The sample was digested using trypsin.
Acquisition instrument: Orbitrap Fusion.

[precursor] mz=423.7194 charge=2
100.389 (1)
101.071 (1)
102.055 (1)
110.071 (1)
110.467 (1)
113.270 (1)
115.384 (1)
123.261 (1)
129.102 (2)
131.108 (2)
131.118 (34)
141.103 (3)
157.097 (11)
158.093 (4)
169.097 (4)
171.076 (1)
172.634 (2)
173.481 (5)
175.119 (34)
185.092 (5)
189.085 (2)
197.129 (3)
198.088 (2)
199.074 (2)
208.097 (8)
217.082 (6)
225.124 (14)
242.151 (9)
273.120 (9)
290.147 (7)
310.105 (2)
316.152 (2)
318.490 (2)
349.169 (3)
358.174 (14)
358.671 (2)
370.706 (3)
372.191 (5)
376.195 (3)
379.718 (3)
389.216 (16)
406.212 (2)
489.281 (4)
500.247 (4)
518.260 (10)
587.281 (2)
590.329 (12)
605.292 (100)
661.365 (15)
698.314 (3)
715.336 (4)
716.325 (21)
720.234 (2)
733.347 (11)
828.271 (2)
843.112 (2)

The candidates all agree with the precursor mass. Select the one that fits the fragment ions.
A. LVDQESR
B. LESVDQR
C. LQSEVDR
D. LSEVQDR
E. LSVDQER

C
Totals of matched b and y ions: 2 for A, 2 for B, 7 for C, 3 for D and 2 for E.

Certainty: 99%
Assigned peaks:
605.292: y5
175.119: y1
716.325: y6-NH3
389.216: y3
225.124: b2-NH3
358.174: y6-H2O++
733.347: y6
518.260: y4
273.120: y2-NH3
242.151: b2
290.147: y2
217.082: internal SE
372.191: y3-NH3
715.336: y6-H2O
158.093: y1-NH3
500.247: y4-H2O
316.152: internal SEV
587.281: y5-H2O
199.074: internal SE-H2O
102.055: imm. E
101.071: imm. Q